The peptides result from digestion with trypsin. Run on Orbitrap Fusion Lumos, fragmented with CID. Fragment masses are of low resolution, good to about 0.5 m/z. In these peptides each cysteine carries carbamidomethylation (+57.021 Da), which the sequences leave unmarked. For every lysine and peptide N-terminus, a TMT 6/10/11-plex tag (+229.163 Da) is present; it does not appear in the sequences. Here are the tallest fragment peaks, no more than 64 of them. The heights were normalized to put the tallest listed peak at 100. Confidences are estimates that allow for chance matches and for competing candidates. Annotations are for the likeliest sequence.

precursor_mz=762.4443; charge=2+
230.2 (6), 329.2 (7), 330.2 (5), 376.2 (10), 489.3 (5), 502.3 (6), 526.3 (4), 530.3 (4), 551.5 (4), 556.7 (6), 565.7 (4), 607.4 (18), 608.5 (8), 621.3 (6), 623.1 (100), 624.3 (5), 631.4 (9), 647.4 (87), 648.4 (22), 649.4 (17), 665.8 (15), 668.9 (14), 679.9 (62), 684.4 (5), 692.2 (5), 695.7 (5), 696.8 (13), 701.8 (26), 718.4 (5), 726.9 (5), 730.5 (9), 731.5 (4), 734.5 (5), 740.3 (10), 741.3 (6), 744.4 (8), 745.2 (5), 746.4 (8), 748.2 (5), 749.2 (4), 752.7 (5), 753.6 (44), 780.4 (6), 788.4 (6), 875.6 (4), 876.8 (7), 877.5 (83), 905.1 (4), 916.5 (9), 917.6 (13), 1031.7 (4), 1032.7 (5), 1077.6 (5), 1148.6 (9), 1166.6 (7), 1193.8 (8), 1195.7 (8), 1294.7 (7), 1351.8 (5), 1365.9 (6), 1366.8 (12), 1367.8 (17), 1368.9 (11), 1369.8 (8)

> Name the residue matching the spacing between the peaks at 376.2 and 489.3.
That is a gap of 113.1, so it matches leucine or isoleucine (L/I) (residue mass 113.1).

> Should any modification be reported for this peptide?
The answer is no.

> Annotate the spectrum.
m/z 376.2: y1
m/z 489.3: y2
m/z 647.4: y4
m/z 875.6: y6
m/z 1193.8: y9
m/z 502.3: b3
m/z 649.4: b4
m/z 877.5: b6
m/z 1148.6: b9
m/z 631.4: b4-H2O
m/z 916.5: b7-H2O
m/z 917.6: b7-NH3
m/z 621.3: a4
m/z 734.5: a5
m/z 744.4: b5-H2O or y5-H2O
m/z 753.6: prec-H2O²⁺
m/z 648.4: y4 isotope

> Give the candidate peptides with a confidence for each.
{"TGNFLDGTLK": "99%"}